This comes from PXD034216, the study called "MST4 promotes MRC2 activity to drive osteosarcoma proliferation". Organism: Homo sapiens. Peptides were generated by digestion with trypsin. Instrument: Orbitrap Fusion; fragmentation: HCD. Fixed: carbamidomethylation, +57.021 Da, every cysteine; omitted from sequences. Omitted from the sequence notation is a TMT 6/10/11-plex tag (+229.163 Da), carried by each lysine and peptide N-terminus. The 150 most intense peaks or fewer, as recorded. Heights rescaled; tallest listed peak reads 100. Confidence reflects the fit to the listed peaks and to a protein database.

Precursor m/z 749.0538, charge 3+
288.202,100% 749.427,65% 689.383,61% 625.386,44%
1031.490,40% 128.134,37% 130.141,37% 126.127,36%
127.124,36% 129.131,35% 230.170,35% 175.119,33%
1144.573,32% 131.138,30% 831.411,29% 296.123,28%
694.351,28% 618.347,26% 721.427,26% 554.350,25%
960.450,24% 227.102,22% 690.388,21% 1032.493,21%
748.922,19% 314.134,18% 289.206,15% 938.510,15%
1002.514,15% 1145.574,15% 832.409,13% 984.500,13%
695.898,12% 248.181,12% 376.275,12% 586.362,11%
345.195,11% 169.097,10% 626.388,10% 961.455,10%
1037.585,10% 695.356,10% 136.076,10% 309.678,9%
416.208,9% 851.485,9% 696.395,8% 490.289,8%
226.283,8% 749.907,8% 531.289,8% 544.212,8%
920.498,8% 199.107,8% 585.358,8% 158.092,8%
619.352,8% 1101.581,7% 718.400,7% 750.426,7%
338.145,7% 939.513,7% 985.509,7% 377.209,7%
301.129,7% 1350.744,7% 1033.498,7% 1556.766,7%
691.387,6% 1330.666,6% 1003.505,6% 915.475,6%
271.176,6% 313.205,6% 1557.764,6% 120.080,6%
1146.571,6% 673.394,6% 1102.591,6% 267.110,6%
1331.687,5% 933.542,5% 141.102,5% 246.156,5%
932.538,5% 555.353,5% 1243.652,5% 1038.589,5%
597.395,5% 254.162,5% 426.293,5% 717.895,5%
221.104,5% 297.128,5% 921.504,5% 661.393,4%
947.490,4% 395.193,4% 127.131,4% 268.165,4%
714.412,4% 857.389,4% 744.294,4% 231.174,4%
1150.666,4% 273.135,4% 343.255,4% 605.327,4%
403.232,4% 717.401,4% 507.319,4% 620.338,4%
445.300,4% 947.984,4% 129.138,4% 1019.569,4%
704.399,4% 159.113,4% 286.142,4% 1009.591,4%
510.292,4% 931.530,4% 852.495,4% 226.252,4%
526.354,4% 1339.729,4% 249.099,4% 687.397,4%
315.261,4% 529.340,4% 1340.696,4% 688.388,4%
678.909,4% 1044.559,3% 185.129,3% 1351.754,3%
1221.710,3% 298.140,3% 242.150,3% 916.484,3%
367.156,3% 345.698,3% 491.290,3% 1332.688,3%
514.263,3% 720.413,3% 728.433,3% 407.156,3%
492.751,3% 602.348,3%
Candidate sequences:
1) M(+15.99)LQAPESVLAEHYQDLR - secure, 99%
PTMs: oxidation on M1
Elemental formula: C95[13C]4H158N25[15N]O31S
Calculated monoisotopic mass: 2244.1412 Da
Error: -0.7 ppm
Matched intensity: 73%
Cleavages seen: 15 of 16
Species: Homo sapiens
Observed mass: 2244.140 Da
Stretches of unproven order: P5-E6
Annotation: 126.13: reporter ion | 127.12: reporter ion | 127.13: reporter ion | 128.13: reporter ion | 129.13: reporter ion | 129.14: reporter ion | 130.14: reporter ion | 131.14: reporter ion | 136.08: immonium Y | 141.10: int AP-CO | 158.09: y1-NH3 | 169.10: int AP | 175.12: y1 | 185.13: int LA | 199.11: int PE-CO | 227.10: int PE | 230.17: tag ion | 231.17: tag ion isotope | 242.15: int LQ | 249.10: int EH-H2O | 267.11: int EH | 271.18: y2-NH3 | 273.14: int HY-CO | 288.20: y2 | 289.21: y2 isotope | 296.12: int PES-H2O | 297.13: int PES-H2O isotope | 298.14: int APE | 301.13: int HY | 314.13: int PES | 338.15: int AEH | 377.21: b1 | 403.23: y3 | 407.16: int YQD | 416.21: y6++ | 426.29: b2-CH4SO | 490.29: b2 | 491.29: b2 isotope | 514.26: y4-NH3 | 531.29: y4 | 544.21: int HYQD | 554.35: b3-CH4SO | 555.35: b3-CH4SO isotope | 618.35: b3 | 619.35: b3 isotope | 625.39: b4-CH4SO | 626.39: b4-CH4SO isotope | 661.39: a4 | 689.38: b4 | 690.39: b4 isotope | 691.39: b4 2nd isotope | 694.35: y5 | 695.36: y5 isotope | 831.41: y6 | 832.41: y6 isotope | 851.49: b6-CH4SO | 852.50: b6-CH4SO isotope | 915.48: b6 | 916.48: b6 isotope | 938.51: b7-CH4SO | 939.51: b7-CH4SO isotope | 960.45: y7 | 961.46: y7 isotope | 984.50: b7-H2O | 985.51: b7-H2O isotope | 1002.51: b7 | 1031.49: y8 | 1032.49: y8 isotope | 1033.50: y8 2nd isotope | 1037.59: b8-CH4SO | 1038.59: b8-CH4SO isotope | 1101.58: b8 | 1102.59: b8 isotope | 1144.57: y9 | 1145.57: y9 isotope | 1146.57: y9 2nd isotope | 1150.67: b9-CH4SO | 1221.71: b10-CH4SO | 1243.65: y10 | 1330.67: y11 | 1350.74: b11-CH4SO | 1351.75: b11-CH4SO isotope | 1556.77: y13 | 1557.76: y13 isotope